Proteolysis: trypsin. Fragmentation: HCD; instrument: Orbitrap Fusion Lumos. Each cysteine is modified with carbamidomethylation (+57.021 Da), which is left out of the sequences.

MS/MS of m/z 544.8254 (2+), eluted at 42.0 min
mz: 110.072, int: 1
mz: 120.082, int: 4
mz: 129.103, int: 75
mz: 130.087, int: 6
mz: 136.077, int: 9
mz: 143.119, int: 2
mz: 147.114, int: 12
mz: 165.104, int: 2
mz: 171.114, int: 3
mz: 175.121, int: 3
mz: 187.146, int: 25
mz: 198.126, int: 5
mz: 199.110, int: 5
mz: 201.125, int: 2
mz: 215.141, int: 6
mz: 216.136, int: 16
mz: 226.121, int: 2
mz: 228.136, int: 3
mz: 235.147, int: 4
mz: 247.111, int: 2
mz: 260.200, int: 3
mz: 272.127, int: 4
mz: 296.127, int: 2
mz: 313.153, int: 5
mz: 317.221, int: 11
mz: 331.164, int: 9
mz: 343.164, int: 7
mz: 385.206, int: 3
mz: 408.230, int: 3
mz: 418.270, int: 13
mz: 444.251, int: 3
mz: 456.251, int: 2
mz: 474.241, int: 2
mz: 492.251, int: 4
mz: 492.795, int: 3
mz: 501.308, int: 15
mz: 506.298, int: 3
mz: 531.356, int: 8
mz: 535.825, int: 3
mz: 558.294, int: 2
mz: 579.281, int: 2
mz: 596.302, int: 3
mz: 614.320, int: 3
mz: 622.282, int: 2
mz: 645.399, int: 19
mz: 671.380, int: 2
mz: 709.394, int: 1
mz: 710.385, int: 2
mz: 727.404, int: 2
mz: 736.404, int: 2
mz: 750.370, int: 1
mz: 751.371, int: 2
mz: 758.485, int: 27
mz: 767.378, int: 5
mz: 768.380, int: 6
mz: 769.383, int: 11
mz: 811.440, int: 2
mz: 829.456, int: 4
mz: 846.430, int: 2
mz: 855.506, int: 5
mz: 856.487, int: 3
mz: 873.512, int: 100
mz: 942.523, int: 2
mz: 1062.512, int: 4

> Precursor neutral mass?
Take the m/z, subtract 1.00728, multiply what remains by 2, and you get 1087.636 Da.

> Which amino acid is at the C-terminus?
Lysine, K.

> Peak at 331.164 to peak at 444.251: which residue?
The gap amounts to 113.087; the matching residue is leucine or isoleucine (L/I) at residue mass 113.084.

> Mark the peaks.
129.103 y1-H2O | 130.087 y1-NH3 | 143.119 internal GL-CO | 147.114 y1 | 171.114 internal GL | 187.146 internal LT-CO | 198.126 b2-H2O | 199.110 b2-NH3 | 215.141 internal LT | 216.136 b2 | 228.136 internal LN | 260.200 y2 | 313.153 b3-H2O | 317.221 y3 | 331.164 b3 | 343.164 internal DLN | 418.270 y4 | 444.251 b4 | 456.251 internal DLNL | 492.795 y9-NH3^2+ | 501.308 y9^2+ | 531.356 y5 | 558.294 b5 | 645.399 y6 | 671.380 b6 | 758.485 y7 | 811.440 b8-H2O | 829.456 b8 | 855.506 y8-H2O | 856.487 y8-NH3 | 873.512 y8

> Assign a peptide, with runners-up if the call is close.
- SKDLNLTGLK - 0.99

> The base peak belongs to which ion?
Peak m/z 873.512 -> y8: the last 8 residues (DLNLTGLK), charge 1+.

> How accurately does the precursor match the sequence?
By calculation the m/z is 544.8191, which means an error of +11.5 ppm.